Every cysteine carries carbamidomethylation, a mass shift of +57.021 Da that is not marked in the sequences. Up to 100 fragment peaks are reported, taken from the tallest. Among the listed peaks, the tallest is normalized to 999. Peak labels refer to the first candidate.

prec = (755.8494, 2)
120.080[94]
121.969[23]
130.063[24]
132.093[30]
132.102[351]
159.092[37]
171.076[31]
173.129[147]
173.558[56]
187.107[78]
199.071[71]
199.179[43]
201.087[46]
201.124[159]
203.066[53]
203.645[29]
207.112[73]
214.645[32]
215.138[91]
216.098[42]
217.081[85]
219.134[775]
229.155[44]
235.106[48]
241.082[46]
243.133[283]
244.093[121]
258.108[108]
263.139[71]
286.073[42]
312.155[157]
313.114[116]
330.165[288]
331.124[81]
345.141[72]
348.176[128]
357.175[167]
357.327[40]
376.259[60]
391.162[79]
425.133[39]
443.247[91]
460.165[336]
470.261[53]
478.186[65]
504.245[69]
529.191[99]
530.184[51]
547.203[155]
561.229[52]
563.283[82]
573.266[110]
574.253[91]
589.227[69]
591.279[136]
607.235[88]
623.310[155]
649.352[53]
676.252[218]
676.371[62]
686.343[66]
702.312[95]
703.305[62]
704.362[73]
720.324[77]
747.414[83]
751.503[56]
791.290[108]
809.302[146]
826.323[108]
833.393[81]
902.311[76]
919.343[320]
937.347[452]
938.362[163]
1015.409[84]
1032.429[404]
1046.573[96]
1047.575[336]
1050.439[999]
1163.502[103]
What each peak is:
  132.102 y_1 +L
  219.134 y_2 +S
  348.176 y_3 +E
  203.066 b_2 +DS
  331.124 b_3 +Q
  460.165 b_4 +E
  547.203 b_5 +S
  809.302 b_7 +FD
  937.347 b_8 +Q
  1050.439 b_9 +I
  1163.502 b_10 +I
  201.124 y_2-H2O
  330.165 y_3-H2O
  443.247 y_4-H2O
  313.114 b_3-H2O
  529.191 b_5-H2O
  676.252 b_6-H2O
  791.290 b_7-H2O
  919.343 b_8-H2O
  1032.429 b_9-H2O
  199.071 int. ES-H2O
  207.112 int. SF-CO
  215.138 int. IE-CO
  216.098 int. SQ
  217.081 int. ES
  235.106 int. SF
  243.133 int. IE
  244.093 int. DQ
  258.108 int. QE
  345.141 int. SQE
  357.175 int. DQI
  391.162 int. FDQ
  470.261 int. DQII
  504.245 int. FDQI
  120.080 immonium F
Proposed peptide: DSQESFDQIIESL [99%]
Modified residues: none
Elemental formula: C64H99N15O27
Calculated monoisotopic mass: 1509.6835 Da
Precursor mass error: +0.5 ppm
Matched intensity: 66%
Backbone bonds with an ion: 10 of 12
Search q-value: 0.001
Order not fixed by the main ion series: D1-S2, F6-D7

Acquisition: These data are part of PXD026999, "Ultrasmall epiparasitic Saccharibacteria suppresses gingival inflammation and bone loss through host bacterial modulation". Organism(s): Schaalia odontolytica. The study asks how association with the ultrasmall epibiont Saccharibacteria (TM7) changes its host bacterium Schaalia odontolytica XH001 and its ability to induce periodontal inflammation. Cell wall proteomes of XH001 cultures with and without the TM7 epibiont (5 biological replicates each) were compared by nanoLC-MS/MS. Recorded for this sample: material: cell wall; medium: brain heart infusion (BHI) broth; time: 24 h growth; extract: mutanolysin-released cell wall proteins. The digestion used trypsin. Note that the instrument was Orbitrap Fusion.